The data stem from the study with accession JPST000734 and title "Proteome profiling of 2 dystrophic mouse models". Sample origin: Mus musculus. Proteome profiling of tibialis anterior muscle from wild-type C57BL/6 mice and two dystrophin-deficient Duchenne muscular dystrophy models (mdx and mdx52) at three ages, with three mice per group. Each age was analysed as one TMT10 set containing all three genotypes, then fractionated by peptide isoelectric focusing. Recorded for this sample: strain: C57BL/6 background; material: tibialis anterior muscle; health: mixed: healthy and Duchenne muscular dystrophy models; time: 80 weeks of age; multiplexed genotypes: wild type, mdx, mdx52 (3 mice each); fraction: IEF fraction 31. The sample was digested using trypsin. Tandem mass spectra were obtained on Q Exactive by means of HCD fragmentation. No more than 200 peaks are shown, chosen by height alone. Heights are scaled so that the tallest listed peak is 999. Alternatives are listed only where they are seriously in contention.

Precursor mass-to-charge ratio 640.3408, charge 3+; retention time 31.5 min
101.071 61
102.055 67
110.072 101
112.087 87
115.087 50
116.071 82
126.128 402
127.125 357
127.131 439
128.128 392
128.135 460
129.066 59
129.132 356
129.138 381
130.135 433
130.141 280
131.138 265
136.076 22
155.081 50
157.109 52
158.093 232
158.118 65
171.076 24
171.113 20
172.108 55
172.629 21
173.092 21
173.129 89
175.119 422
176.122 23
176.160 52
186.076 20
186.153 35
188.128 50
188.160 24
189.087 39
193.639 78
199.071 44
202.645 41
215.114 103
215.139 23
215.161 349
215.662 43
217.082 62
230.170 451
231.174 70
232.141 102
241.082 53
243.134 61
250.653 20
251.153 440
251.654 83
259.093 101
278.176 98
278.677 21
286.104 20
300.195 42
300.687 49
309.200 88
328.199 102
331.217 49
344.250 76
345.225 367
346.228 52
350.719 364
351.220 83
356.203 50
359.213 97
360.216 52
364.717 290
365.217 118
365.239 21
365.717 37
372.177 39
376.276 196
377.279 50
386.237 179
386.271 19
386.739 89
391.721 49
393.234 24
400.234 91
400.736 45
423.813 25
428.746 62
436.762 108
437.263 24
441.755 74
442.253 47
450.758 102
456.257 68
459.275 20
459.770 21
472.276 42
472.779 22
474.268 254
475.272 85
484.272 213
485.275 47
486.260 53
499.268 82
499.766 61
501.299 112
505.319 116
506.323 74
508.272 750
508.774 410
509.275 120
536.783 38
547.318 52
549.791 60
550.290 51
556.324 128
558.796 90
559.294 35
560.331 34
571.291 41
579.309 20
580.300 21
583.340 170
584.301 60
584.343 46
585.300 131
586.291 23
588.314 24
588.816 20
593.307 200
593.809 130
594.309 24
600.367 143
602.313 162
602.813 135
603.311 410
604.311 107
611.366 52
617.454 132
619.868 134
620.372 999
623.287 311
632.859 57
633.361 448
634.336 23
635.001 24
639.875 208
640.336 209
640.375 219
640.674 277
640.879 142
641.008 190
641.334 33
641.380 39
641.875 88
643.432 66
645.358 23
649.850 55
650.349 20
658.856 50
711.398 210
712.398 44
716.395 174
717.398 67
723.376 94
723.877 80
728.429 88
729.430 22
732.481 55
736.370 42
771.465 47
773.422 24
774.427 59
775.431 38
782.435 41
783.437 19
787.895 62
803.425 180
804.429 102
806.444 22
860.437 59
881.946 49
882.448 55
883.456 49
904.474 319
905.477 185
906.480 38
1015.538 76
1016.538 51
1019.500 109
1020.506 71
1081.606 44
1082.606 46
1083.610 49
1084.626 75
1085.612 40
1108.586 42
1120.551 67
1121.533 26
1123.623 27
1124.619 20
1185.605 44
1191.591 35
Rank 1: [TMT6plex]-RDVQATDTSIEELGR
Assignment confidence: near certain, 99%
Runners-up: none found
Modified residues: a TMT 6/10/11-plex tag on the N-terminus
Chemical formula: C76[13C]4H136N23[15N]O30
Calculated monoisotopic mass: 1917.9959 Da
Mass error: +2.4 ppm
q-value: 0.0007
Protein match: Stomatin-like protein 2, mitochondrial (Stoml2, Q99JB2)
Position in protein: 335-349
Protein's organism: Mus musculus
Observed mass: 1918.001 Da
Fragment assignments: y1 (175.119), y2 (232.141), y3 (345.225), y4 (474.268), y5 (603.311), y6 (716.395), y7 (803.425), y8 (904.474), y9 (1019.500), y10 (1120.551), y11 (1191.591), b1 (386.271), b1²⁺ (193.639), b2 (501.299), b2²⁺ (251.153), b3 (600.367), b3²⁺ (300.687), b4 (728.429), b4²⁺ (364.717), b5²⁺ (400.234), b6²⁺ (450.758), b7 (1015.538), b7²⁺ (508.272), b8²⁺ (558.796), b9²⁺ (602.313), b10²⁺ (658.856), b11²⁺ (723.376), b12²⁺ (787.895), y1-H2O (157.109), y1-NH3 (158.093), y2-NH3 (215.114), y3-NH3 (328.199), y4-H2O (456.257), y5-H2O (585.300), b2-NH3 (484.272), b3-NH3 (583.340), b4-NH3 (711.398), b4-NH3²⁺ (356.203), b5-NH3 (782.435), b5-NH3²⁺ (391.721), b6-H2O²⁺ (441.755), b7-H2O²⁺ (499.268), b8-H2O²⁺ (549.791), b9-H2O (1185.605), b9-H2O²⁺ (593.307), b10-H2O²⁺ (649.850), precursor-H2O³⁺ (634.336), precursor³⁺ (640.336), internal-AT-H2O (155.081), internal-TS-H2O (171.076), internal-LG (171.113), internal-AT (173.092), internal-TS (189.087), internal-TD-H2O (199.071), internal-IE-CO (215.139), internal-TD (217.082), internal-EE-H2O (241.082), internal-IE (243.134), internal-EE (259.093), internal-IEE (372.177), imm. Q (101.071), imm. E (102.055), imm. R-NH3 (112.087), cleaved tag (230.170), reporter ion (126.128), reporter ion (127.125), reporter ion (127.131), reporter ion (128.128), reporter ion (128.135), reporter ion (129.132), reporter ion (129.138), reporter ion (130.135), reporter ion (130.141), reporter ion (131.138), y1 isotope (176.122), cleaved tag isotope (231.174), b2²⁺ isotope (251.654), y3 isotope (346.228), b4²⁺ isotope (365.217), b4²⁺ 2nd isotope (365.717), b5²⁺ isotope (400.736), b6-H2O²⁺ isotope (442.253), y4 isotope (475.272), b2-NH3 isotope (485.275), b7-H2O²⁺ isotope (499.766), b7²⁺ isotope (508.774), b7²⁺ 2nd isotope (509.275), b8-H2O²⁺ isotope (550.290), b8²⁺ isotope (559.294), b3-NH3 isotope (584.343), b9-H2O²⁺ isotope (593.809), b9-H2O²⁺ 2nd isotope (594.309), b9²⁺ isotope (602.813), y5 isotope (604.311), precursor³⁺ isotope (640.674), precursor³⁺ 2nd isotope (641.008), b10-H2O²⁺ isotope (650.349), b4-NH3 isotope (712.398), y6 isotope (717.398), b11²⁺ isotope (723.877), b4 isotope (729.430), b5-NH3 isotope (783.437), y7 isotope (804.429), y8 isotope (905.477), y8 2nd isotope (906.480), b7 isotope (1016.538), y9 isotope (1020.506)